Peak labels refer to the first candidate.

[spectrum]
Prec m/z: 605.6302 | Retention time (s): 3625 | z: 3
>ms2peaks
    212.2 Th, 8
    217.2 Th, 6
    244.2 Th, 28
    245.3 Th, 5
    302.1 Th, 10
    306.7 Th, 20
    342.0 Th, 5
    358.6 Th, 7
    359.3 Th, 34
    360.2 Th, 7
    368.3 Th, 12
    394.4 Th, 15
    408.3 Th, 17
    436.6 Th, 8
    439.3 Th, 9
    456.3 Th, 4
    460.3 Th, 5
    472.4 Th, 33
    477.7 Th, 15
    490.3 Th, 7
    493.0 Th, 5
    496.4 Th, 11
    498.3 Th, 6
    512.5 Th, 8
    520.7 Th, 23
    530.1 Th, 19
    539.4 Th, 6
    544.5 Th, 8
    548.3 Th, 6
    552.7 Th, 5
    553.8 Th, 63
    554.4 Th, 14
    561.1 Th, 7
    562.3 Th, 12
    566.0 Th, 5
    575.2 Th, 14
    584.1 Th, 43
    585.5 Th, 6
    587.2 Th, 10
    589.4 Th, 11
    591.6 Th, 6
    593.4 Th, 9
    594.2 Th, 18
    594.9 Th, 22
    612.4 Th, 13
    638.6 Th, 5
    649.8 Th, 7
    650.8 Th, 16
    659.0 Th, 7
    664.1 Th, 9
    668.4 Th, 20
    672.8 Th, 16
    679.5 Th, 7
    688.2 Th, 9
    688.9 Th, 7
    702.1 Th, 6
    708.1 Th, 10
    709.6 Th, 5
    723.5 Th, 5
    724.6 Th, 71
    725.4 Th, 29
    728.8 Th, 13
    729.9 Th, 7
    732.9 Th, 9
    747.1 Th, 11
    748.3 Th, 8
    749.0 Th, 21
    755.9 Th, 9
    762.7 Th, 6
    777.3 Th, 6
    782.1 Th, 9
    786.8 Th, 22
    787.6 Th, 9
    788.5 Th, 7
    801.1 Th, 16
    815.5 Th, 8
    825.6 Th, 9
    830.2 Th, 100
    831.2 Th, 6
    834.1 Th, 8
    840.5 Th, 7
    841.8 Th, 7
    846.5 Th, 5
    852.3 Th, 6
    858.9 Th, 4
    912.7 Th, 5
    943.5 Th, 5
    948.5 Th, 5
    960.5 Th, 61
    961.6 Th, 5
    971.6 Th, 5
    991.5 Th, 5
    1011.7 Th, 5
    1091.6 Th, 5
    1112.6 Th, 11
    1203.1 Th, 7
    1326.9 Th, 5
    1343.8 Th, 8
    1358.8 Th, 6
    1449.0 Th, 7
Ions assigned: y14++ = 830.2; y12++ = 724.6; y9++ = 553.8; y3 = 359.3; y4 = 472.4; y2 = 244.2; b14++ = 786.8; b12++ = 672.8; y6++ = 394.4; b13++ = 728.8; b6 = 612.4; b4 = 368.3; y8++ = 496.4; y10-H2O++ = 593.4; b12 = 1343.8; y3 isotope = 360.2; b9 = 971.6; b7 = 709.6; y8 = 991.5
Peptide: GVPNPFPDFGWEIDPK
Confidence: 99%
Mods: none; Molecular formula: C87H119N19O24; Precursor error: +0.7 ppm; Share of listed intensity explained: 36%; Cleavages seen: 10 of 15; From protein: linoleate 8R-lipoxygenase (ACA1_097600, L8GJT1); Protein positions: 93-108; Order not shown by the fragments: G1-V2, P3-N4, P5-F6, W11-E12, P15-K16

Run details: Biological source: Acanthamoeba castellanii. The study characterises extracellular vesicles released by the free-living amoeba Acanthamoeba castellanii and tests their effects on host cells. Vesicles purified from culture supernatant were profiled by label-free LC-MS/MS proteomics in a single run. The protein sample was treated with trypsin for digestion. Setup: LTQ Orbitrap, CID. Expect fragment mass errors of up to 0.5 m/z.